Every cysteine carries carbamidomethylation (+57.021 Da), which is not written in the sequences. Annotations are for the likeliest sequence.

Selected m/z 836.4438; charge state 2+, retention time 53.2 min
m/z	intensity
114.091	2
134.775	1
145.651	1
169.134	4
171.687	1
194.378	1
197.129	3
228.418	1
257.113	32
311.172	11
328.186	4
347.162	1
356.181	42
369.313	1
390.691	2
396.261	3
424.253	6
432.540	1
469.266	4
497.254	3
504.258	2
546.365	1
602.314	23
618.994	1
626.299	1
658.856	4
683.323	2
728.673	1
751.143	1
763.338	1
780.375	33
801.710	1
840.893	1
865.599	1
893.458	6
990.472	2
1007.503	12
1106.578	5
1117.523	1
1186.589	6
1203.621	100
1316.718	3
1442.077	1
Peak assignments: 497.25: y4; 626.30: y5; 683.32: y6; 780.38: y7; 390.69: y7 2+; 893.46: y8; 1007.50: y9; 504.26: y9 2+; 1106.58: y10; 1203.62: y11; 602.31: y11 2+; 1316.72: y12; 658.86: y12 2+; 257.11: b2; 356.18: b3; 469.27: b4; 990.47: y9-NH3; 1186.59: y11-NH3; 114.09: a1; 328.19: a3; 169.13: internal-PV-CO; 197.13: internal-PV; 311.17: internal-PVN; 424.25: internal-IPVN
Match: [+42.0106]-VDVIPVNLPGEHGQR
Match confidence: 0.99
Mods: acetylation on the N-terminus | Molecular formula: C73H118N22O23 | Share of listed intensity explained: 93% | From protein: Fibronectin (FN1, P02751) | Organism: Homo sapiens | Neutral mass: 1670.873 Da

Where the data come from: Sample source (organism): Homo sapiens. Enzyme used for proteolysis: trypsin. Spectra were acquired by HCD fragmentation.